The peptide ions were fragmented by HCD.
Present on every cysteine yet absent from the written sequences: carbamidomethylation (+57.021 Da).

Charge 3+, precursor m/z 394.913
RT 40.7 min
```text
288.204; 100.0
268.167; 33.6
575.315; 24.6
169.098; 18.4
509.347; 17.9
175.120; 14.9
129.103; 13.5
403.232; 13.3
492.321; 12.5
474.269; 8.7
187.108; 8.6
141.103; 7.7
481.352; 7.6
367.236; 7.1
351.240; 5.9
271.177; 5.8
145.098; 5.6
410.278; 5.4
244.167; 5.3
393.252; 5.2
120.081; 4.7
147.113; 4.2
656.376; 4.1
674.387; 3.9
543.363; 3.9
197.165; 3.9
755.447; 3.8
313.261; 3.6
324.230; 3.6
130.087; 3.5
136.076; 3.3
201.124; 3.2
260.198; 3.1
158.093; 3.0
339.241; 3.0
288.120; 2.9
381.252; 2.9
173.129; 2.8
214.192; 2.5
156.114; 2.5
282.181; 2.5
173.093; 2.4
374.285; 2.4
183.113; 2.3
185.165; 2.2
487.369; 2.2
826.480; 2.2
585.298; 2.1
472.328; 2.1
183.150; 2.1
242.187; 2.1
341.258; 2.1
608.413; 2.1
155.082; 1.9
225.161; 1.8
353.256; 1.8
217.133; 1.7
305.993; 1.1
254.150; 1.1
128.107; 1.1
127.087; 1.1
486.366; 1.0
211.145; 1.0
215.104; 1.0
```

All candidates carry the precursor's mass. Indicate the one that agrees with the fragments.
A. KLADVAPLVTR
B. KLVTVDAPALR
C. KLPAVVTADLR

C. Ion types: b and y; matched: 2 for A, 4 for B and 11 for C.

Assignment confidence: 0.99
What each peak is: y1 at 175.120, y2 at 288.204, y3 at 403.232, y4 at 474.269, y5 at 575.315, y6 at 674.387, b2 at 242.187, b3 at 339.241, b4 at 410.278, b5 at 509.347, b6 at 608.413, y1-NH3 at 158.093, y2-NH3 at 271.177, y6-H2O at 656.376, y7-H2O at 755.447, y8-H2O at 826.480, b2-NH3 at 225.161, b4-NH3 at 393.252, b5-NH3 at 492.321, a2 at 214.192, a5 at 481.352, int. PA-CO at 141.103, int. TA-CO at 145.098, int. TA-H2O at 155.082, int. PA at 169.098, int. TA at 173.093, int. VT-CO at 173.129, int. VT-H2O at 183.113, int. LP-CO at 183.150, int. VT at 201.124, int. LP at 211.145, int. PAV at 268.167, int. LPA at 282.181, int. TAD at 288.120, int. PAVV at 367.236, int. LPAV at 381.252